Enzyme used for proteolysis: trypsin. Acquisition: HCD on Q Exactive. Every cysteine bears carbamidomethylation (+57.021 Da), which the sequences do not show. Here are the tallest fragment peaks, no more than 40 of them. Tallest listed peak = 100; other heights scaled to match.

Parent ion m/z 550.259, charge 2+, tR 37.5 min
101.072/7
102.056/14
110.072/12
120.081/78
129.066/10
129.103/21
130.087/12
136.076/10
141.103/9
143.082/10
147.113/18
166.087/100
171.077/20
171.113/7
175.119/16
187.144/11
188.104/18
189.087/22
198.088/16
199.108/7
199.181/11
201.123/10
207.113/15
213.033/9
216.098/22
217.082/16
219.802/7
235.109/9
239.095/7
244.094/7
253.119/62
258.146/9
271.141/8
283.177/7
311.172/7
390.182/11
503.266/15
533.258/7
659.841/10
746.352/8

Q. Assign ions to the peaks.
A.
166.087 → y1
253.119 → y2
390.182 → b2
503.266 → b3
746.352 → b5
235.109 → y2-H2O
171.077 → int. TS-H2O
189.087 → int. TS
216.098 → int. NE-CO
244.094 → int. NE
102.056 → imm E
120.081 → imm F

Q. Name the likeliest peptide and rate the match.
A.
  M[+15.9949]K[+114.0429]LNETSF (confidence 99%)

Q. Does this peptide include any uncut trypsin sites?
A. The peptide contains none.